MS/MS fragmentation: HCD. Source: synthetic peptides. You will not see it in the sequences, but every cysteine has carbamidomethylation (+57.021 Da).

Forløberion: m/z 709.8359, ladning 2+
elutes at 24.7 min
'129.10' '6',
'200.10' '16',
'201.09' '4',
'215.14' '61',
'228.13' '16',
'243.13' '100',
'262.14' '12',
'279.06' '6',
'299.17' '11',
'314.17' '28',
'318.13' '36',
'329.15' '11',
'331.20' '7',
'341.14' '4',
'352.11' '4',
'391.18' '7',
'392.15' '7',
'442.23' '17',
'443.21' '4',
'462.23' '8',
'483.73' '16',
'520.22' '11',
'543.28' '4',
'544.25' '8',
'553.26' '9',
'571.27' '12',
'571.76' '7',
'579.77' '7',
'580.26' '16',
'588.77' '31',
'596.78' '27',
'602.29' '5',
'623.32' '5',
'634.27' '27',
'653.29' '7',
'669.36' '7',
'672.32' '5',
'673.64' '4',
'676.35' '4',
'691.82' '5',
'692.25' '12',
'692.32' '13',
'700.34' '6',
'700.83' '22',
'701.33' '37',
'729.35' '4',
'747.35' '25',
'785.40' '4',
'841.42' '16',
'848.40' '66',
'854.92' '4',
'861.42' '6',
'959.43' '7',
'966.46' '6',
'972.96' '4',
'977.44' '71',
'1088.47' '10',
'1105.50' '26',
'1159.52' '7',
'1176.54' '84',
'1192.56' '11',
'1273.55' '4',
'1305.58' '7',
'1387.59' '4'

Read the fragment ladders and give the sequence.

With a charge of 2+, the precursor at m/z 709.8359 amounts to 1417.657 Da as a neutral molecule.

y fragments, read from the C-terminus, starting with one water and one proton (19.018):
y2 262.14: +243.12 = a gap that fits D + K, or R + S (order open)
y3 391.18: +129.04 = E
y4 520.22: +129.04 = E
y5 634.27: +114.05 = N
y6 747.35: +113.08 = L/I
y7 848.40: +101.05 = T
y8 977.44: +129.04 = E
y9 1105.50: +128.06 = Q
y10 1176.54: +71.04 = A
y11 1305.58: +129.04 = E
From the last y ion up to MH+: 113.08 = L/I

From the N-terminus, the b series, with one proton (1.007) as its origin:
b2 243.13: +242.12 = a gap that fits E + L/I, or K + N (order open)
b3 314.17: +71.04 = A
b4 442.23: +128.06 = Q
b5 571.27: +129.04 = E
b6 672.32: +101.05 = T
b7 785.40: +113.08 = L/I

These singly charged ions give only part of the sequence: LEAQETLNEE(243.12 Da). L stands for leucine or isoleucine, which have the same mass.

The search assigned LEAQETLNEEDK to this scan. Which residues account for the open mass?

243.12: DK, 243.122 by calculation
Calculated mass 1417.657 Da; observed 1417.657 Da.

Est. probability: 0.99
Assignments: {"262.14": "y2", "391.18": "y3", "520.22": "y4", "634.27": "y5", "747.35": "y6", "848.40": "y7", "977.44": "y8", "1105.50": "y9", "553.26": "y9++", "1176.54": "y10", "588.77": "y10++", "1305.58": "y11", "653.29": "y11++", "243.13": "b2", "314.17": "b3", "442.23": "b4", "571.27": "b5", "672.32": "b6", "785.40": "b7", "129.10": "y1-H2O", "959.43": "y8-H2O", "1088.47": "y9-NH3", "544.25": "y9-H2O++", "579.77": "y10-H2O++", "580.26": "y10-NH3++", "215.14": "a2", "543.28": "a5", "700.83": "prec-H2O++", "701.33": "prec-NH3++", "200.10": "int(AQ)", "201.09": "int(EA)", "228.13": "int(LN)", "329.15": "int(EAQ)"}